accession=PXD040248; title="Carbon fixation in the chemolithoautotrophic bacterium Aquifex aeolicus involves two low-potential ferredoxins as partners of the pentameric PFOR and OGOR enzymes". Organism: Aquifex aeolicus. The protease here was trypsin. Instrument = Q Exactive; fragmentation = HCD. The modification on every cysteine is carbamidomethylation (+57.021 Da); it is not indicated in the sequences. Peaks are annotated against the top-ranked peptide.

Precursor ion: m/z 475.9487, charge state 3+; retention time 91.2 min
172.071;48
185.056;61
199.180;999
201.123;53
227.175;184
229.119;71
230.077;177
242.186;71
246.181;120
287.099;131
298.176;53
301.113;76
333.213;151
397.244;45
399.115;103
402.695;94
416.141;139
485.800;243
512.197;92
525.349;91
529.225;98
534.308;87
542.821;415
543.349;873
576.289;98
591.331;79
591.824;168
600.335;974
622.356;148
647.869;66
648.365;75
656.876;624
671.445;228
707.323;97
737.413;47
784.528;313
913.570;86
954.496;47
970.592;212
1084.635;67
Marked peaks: y2 246.181, y3 333.213, y5 543.349, y6 671.445, y7 784.528, y8 913.570, y9 970.592, y9(2+) 485.800, y10 1084.635, y10(2+) 542.821, y11(2+) 600.335, y12(2+) 656.876, b2 227.175, y10-17(2+) 534.308, y11-18(2+) 591.331, y11-17(2+) 591.824, y12-18(2+) 647.869, y12-17(2+) 648.365, a2 199.180, NG internal 172.071, LS internal 201.123, LD internal 229.119, DN internal 230.077, LK internal 242.186, DNG internal 287.099, PLS internal 298.176, NGE internal 301.113, PLSV internal 397.244, DNGE internal 416.141
Best match: LLDNGELKPLSVK [very strong, 99%]
Intensity explained: 87% | Bonds covered: 10 of 12 | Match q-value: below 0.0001 | Protein: Co-chaperonin GroES (groES, O67942) | Protein positions: 49-61 | Organism: Aquifex aeolicus | Observed mass: 1424.824 Da | Residues the ladder does not order: P9-L10, V12-K13